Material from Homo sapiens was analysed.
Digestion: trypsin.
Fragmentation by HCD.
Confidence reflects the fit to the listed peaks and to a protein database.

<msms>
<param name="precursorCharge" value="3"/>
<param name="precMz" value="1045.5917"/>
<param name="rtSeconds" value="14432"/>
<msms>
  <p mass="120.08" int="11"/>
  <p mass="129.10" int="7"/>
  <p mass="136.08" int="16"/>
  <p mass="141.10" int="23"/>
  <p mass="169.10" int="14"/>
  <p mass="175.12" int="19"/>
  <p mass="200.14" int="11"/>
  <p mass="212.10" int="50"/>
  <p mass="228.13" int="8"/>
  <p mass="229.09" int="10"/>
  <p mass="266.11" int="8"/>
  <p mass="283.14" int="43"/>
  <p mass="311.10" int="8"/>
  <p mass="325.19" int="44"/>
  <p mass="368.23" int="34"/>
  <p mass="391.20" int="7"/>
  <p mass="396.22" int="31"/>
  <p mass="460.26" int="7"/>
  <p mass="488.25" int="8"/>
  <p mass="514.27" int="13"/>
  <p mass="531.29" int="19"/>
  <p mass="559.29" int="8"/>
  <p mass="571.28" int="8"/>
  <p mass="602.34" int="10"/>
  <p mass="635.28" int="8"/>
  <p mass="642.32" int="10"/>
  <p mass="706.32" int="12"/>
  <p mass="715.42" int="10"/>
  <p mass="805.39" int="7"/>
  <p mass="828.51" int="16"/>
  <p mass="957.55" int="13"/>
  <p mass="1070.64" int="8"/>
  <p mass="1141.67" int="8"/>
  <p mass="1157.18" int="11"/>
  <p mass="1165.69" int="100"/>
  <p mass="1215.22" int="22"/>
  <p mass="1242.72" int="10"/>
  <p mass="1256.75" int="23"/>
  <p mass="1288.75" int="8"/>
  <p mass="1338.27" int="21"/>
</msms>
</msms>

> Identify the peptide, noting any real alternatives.
APNLYM[Oxidation]VPQGIRPVVQLTAIEILAWGLR
Confidence: 99%
Lower-ranked matches: n/a

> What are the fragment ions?
imm Y = 136.08; a2 = 141.10; b2 = 169.10; y1 = 175.12; int NL-CO = 200.14; int PN = 212.10; int NL = 228.13; b3-NH3 = 266.11; b3 = 283.14; int YM[Oxidation] = 311.10; int PNL = 325.19; a4 = 368.23; int NLY = 391.20; b4 = 396.22; int PNLY = 488.25; a5 = 531.29; b5 = 559.29; y5 = 602.34; int PNLYM[Oxidation] = 635.28; b6-CH4SO = 642.32; b6 = 706.32; y6 = 715.42; b7 = 805.39; y7 = 828.51; y8 = 957.55; y9 = 1070.64; y10 = 1141.67; y21-NH3 2+ = 1157.18; y21 2+ = 1165.69; y22 2+ = 1215.22; y11 = 1242.72